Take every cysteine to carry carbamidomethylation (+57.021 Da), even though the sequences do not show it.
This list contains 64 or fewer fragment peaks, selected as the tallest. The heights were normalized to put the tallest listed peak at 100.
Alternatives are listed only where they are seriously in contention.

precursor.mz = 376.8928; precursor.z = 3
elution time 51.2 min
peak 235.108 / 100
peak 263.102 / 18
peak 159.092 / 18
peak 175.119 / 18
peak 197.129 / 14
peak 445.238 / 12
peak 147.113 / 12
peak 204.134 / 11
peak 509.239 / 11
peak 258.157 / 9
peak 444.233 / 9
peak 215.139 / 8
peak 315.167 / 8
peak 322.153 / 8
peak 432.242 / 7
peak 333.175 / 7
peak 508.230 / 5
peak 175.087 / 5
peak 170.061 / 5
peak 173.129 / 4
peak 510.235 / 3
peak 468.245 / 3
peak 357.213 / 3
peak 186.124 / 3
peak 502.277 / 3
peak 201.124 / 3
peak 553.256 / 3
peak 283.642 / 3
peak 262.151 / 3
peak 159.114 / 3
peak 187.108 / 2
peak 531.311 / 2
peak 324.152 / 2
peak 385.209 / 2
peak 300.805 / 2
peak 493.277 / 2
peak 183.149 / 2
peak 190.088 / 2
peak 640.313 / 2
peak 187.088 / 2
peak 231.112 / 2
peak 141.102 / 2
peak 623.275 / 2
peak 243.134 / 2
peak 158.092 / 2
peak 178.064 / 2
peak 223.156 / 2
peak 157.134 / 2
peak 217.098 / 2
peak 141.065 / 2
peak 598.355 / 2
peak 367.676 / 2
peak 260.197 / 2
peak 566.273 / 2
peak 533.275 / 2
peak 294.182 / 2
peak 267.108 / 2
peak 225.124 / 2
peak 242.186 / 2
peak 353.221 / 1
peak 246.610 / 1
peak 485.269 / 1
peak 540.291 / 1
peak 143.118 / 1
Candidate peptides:
  LKDIQVVEGK (prob. 0.90)
Molecular formula: C50H89N13O16 | Calculated mass: 1127.6550 Da | Error: +1.4 ppm | Intensity explained: 18% | Source protein: NudC domain-containing protein 1 (Nudcd1, A0A9K3Y8F7) | Position in protein: 312-321 | Protein's organism: Rattus norvegicus | Measured neutral mass: 1127.657 Da | Residues whose order the peaks leave open: L1-K2, I4-Q5
Interpreted peaks:
147.113 → y1
186.124 → y2-H2O
187.108 → y2-NH3
204.134 → y2
242.186 → b2
258.157 → y7³⁺
315.167 → y3-H2O
333.175 → y3
357.213 → b3
432.242 → y4
531.311 → y5
598.355 → b5

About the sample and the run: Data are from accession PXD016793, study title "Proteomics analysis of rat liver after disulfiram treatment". The sample analysed here came from Rattus norvegicus. Sample conditions: strain: Sprague-Dawley; material: liver; treatment: disulfiram; dose: 100 mg/kg body weight; medium: standard diet; time: 12 weeks. The proteins had been digested by trypsin. These are HCD spectra acquired on Q Exactive.